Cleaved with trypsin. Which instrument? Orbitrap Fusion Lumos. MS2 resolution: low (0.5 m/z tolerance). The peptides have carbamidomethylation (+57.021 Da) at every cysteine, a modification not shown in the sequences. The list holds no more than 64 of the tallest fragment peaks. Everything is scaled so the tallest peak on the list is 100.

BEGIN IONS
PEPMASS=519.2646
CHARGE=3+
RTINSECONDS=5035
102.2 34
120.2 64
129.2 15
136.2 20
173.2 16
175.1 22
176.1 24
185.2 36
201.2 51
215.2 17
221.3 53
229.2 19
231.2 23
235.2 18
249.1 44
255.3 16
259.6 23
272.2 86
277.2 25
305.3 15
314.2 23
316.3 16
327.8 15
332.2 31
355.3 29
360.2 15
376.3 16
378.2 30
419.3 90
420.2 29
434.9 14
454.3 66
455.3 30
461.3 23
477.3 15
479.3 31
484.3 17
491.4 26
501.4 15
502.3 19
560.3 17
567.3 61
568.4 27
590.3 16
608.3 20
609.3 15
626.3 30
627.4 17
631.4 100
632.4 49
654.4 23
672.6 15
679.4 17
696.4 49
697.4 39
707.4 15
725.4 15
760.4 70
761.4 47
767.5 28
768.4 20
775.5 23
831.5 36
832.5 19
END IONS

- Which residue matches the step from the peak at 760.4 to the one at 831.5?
  The two peaks differ by 71.1; this matches alanine (A), residue mass 71.0.

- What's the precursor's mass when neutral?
  Neutral mass = 3 × (m/z − 1.00728) = 1554.772 Da.

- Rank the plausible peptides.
  FTTFEVAELVM[+15.9949]PR (confidence 99%)

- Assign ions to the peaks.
  175.1,y1
272.2,y2
419.3,y3
259.6,y4^2+
631.4,y5
316.3,y5^2+
760.4,y6
831.5,y7
654.4,y11^2+
249.1,b2
626.3,b5
725.4,b6
231.2,b2-H2O
332.2,b3-H2O
608.3,b5-H2O
707.4,b6-H2O
454.3,b8-H2O^2+
560.3,b10-H2O^2+
120.2,Imm-F
420.2,y3 isotope
632.4,y5 isotope
832.5,y7 isotope